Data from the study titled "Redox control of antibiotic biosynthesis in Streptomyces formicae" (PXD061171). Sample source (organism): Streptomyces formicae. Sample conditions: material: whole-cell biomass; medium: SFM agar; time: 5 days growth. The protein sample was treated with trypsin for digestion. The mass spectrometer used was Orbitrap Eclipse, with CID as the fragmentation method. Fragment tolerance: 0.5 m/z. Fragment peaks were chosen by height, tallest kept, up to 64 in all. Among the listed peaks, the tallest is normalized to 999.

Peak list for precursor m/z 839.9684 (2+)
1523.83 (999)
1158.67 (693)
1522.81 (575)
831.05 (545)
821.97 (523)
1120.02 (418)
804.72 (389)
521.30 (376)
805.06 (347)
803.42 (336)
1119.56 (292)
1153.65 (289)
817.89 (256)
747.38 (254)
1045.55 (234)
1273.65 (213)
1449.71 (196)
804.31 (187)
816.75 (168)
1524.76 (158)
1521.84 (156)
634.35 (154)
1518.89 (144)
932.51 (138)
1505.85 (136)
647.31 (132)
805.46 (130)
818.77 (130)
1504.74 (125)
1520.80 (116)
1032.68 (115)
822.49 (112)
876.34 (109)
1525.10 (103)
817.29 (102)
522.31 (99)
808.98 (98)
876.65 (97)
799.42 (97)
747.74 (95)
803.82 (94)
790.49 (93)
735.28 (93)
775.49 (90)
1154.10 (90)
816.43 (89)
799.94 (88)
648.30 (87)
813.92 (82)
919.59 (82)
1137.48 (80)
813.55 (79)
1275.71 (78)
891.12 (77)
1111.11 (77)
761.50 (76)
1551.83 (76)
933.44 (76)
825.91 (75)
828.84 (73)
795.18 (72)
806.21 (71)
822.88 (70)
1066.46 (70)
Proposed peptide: (+304.21)-TDLLEGTATINAR (confidence 99%)
Modified residues: a TMTpro tag on the N-terminus
Molecular formula: C65[13C]7H124N18[15N]2O25
Calculated mass: 1677.9222 Da
Matched intensity: 29%
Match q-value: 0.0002
Peak labels: 521.30 b(2), 522.31 b(2) isotope, 634.35 b(3), 747.38 b(4), 803.42 y(8), 831.05 p-H2O++, 876.34 b(5), 932.51 y(9), 1045.55 y(10), 1158.67 y(11), 1273.65 y(12), 1504.74 b(12), 1505.85 b(12) isotope